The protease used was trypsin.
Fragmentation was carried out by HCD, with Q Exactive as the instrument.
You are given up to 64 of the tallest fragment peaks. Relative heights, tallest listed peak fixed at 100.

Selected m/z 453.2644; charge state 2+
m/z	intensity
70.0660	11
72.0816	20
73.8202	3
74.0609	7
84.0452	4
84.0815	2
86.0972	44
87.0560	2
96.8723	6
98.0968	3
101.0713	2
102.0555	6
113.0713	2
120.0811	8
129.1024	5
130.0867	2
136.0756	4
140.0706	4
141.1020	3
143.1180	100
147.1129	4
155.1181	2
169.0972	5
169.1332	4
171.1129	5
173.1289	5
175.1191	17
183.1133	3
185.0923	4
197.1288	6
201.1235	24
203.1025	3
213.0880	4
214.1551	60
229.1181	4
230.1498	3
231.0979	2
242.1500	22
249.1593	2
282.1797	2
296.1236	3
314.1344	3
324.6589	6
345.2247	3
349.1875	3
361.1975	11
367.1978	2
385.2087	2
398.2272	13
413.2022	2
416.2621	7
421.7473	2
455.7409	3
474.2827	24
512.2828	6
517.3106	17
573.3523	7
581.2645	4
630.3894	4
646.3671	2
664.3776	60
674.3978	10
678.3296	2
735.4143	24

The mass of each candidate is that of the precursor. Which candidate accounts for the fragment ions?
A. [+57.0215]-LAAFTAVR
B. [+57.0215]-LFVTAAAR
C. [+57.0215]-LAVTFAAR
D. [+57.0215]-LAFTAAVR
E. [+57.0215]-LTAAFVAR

Best fit: D
Per candidate, the matched b and y ions number 6 for A, 3 for B, 5 for C, 8 for D and 4 for E.

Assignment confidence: very likely, 85%
What each peak is:
m/z 175.1191: y1
m/z 345.2247: y3
m/z 416.2621: y4
m/z 517.3106: y5
m/z 664.3776: y6
m/z 735.4143: y7
m/z 171.1129: b1
m/z 242.1500: b2
m/z 646.3671: y6-H2O
m/z 143.1180: a1
m/z 214.1551: a2
m/z 72.0816: immonium V
m/z 74.0609: immonium T
m/z 86.0972: immonium L/I
m/z 120.0811: immonium F